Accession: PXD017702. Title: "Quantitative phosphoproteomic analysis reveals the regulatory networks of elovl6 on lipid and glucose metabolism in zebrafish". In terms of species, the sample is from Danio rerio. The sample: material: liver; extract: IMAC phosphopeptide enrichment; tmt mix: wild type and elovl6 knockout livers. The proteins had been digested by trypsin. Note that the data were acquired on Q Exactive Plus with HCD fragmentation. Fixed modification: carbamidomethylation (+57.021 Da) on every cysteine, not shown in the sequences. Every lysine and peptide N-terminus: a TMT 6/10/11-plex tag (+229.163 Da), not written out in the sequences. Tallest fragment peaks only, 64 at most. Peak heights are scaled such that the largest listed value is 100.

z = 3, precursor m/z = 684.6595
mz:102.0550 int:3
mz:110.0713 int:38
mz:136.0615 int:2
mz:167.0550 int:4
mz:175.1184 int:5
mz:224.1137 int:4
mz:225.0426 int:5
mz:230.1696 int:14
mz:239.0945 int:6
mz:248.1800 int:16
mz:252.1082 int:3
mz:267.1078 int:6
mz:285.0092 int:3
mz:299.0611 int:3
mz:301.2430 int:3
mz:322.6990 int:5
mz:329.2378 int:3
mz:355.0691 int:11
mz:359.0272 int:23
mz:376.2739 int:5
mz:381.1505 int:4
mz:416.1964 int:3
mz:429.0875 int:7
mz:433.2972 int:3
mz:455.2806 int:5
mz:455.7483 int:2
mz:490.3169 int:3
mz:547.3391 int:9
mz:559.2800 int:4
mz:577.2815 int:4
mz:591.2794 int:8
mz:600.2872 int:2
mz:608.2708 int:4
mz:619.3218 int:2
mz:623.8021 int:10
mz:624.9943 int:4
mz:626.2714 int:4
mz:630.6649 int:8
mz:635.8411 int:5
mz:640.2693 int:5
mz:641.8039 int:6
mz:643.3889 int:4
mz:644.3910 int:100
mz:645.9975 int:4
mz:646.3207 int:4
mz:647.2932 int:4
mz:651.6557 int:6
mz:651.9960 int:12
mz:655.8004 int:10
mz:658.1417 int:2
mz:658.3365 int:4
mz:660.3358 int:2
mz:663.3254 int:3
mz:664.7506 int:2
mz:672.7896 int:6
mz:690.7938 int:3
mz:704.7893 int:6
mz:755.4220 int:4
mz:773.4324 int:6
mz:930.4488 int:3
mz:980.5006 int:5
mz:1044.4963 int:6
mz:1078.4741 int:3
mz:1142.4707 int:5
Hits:
1. VGS(+79.97)M(+15.99)DNVNHEPGGGK (confidence 99%)
Calculated mass: 2050.9549 Da | Error: +0.9 ppm | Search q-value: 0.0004 | Precursor neutral mass: 2050.957 Da | Stretches of unproven order: G2-D5, N6-N8
Labelled peaks: 376.27 y1, 433.30 y2, 490.32 y3, 547.34 y4, 644.39 y5, 322.70 y5^2, 773.43 y6, 455.75 y7^2, 619.32 y10^2, 329.24 b1, 1142.47 b8, 640.27 b9^2, 704.79 b10^2, 755.42 y6-18, 455.28 b3-98, 930.45 b7-98, 1044.50 b8-98, 1078.47 b8-64, 591.28 b9-98^2, 655.80 b10-98^2, 301.24 a1, 652.00 precursor-98^3, 663.33 precursor-64^3, 224.11 internal NH-28, 252.11 internal NH, 267.11 internal HE, 381.15 internal NHE, 102.06 immonium E, 110.07 immonium H, 230.17 tag ion